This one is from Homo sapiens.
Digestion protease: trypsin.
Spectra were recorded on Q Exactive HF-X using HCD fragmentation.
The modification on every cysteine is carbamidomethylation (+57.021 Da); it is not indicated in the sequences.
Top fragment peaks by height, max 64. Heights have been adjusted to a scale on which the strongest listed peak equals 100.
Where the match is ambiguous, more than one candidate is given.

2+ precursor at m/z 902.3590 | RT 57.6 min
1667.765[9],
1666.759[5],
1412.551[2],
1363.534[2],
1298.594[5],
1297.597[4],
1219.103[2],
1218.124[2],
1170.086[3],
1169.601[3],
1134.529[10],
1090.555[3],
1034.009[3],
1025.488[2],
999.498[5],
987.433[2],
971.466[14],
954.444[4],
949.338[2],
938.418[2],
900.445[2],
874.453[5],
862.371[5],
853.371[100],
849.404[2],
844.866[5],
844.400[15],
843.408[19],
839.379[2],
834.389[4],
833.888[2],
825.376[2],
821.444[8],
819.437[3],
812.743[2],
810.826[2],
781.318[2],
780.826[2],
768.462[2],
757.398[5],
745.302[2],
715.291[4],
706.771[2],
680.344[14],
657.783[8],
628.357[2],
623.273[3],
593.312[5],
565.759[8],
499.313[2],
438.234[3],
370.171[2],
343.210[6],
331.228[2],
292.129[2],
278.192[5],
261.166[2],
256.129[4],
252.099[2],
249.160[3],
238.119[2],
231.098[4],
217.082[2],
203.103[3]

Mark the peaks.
[(249.160, "a2"), (343.210, "y3"), (499.313, "y4"), (565.759, "y9(2+)"), (623.273, "y10(2+)"), (628.357, "y5"), (657.783, "y11-H3PO4(2+)"), (706.771, "y11(2+)"), (715.291, "y12-H3PO4(2+)"), (757.398, "y6"), (853.371, "p-H3PO4(2+)"), (949.338, "b8-H3PO4"), (1363.534, "b11-H3PO4"), (1412.551, "y11")]

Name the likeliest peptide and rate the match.
LYDS(+79.97)DEEDEERPAR, probability 0.99

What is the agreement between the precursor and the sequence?
The mass error is +2.1 ppm, as the calculated m/z is 902.3571.

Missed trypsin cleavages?
Missed sites: 0.